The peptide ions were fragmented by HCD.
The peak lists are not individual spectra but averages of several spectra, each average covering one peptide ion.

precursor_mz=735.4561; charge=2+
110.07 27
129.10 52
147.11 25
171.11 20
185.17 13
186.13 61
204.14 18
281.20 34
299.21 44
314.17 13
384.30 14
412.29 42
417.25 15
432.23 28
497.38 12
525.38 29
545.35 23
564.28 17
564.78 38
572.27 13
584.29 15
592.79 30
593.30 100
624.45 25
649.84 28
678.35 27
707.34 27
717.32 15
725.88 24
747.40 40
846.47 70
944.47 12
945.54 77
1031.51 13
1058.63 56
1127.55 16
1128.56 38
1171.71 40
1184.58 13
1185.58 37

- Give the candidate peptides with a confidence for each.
  GKILLVVSDKGGVGK (99%)

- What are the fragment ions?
  y1-H2O = 129.10, y1 = 147.11, b2 = 186.13, y2 = 204.14, b3-H2O = 281.20, b3 = 299.21, a4 = 384.30, b4 = 412.29, y5 = 417.25, a5 = 497.38, b5 = 525.38, y6 = 545.35, b6 = 624.45, y8 = 747.40, y9 = 846.47, y10 = 945.54, y11 = 1058.63, y12 = 1171.71

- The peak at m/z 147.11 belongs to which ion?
  You are looking at y1 at m/z 147.11, which corresponds to the last residue (K), charge 1+.

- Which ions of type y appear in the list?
  y1, y2, y5, y6, y8, y9, y10, y11 and y12.